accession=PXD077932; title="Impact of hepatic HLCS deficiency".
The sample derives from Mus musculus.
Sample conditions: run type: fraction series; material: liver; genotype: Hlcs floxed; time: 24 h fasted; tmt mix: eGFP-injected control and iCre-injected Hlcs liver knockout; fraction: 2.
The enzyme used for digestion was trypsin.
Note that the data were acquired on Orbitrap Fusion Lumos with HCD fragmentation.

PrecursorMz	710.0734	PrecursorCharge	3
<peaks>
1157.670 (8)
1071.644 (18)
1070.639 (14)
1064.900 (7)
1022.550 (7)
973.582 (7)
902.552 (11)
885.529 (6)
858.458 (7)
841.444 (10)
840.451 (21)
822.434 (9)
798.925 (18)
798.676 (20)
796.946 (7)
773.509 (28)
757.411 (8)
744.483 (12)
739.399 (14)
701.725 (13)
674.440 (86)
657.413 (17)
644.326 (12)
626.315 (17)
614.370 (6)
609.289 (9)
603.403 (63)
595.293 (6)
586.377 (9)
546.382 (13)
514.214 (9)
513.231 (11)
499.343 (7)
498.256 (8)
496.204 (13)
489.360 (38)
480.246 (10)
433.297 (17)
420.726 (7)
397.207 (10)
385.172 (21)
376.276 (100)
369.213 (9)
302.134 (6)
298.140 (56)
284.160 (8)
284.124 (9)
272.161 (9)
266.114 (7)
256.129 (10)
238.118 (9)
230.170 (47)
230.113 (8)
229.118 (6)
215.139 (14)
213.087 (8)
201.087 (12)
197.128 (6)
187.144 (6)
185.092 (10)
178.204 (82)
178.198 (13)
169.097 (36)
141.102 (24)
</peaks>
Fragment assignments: 376.276 y1, 674.440 y4, 603.403 y3, 298.140 PAE internal, 230.170 tag ion, 489.360 y2, 169.097 PA internal, 773.509 y5, 141.102 PA-CO internal, 385.172 SPAE internal, 840.451 b8-H2O, 1071.644 y8 isotope, 657.413 y4-NH3, 626.315 b6-H2O, 1070.639 y8, 739.399 b7-H2O, 215.139 TL internal, 644.326 b6, 201.087 AE internal, 902.552 y6, 513.231 b5-H2O, 397.207 PAEV internal, 256.129 SPA internal, 185.092 SP internal, 586.377 y3-NH3, 369.213 LSPA internal, 238.118 SPA-H2O internal, 284.124 b3-NH3, 514.214 b5-NH3, 1157.670 y9, 230.113 b2, 213.087 b2-NH3, 757.411 b7, 858.458 b8, 973.582 y7, 197.128 TL-H2O internal, 229.118 EV internal, 187.144 TL-CO internal, 302.134 TAE internal, 885.529 y6-NH3
Peptide candidates:
* QTAETLLTLSPAEVANLK(tmt) (99%)
Mods: a TMT 6/10/11-plex tag on K18; Formula: C91[13C]4H163N22[15N]O31; Calculated monoisotopic mass: 2127.1990 Da; Precursor error: -0.3 ppm; Bond coverage: 13 of 17; Protein's organism: Mus musculus; Order taken from the database: Q1-T2, A3-L6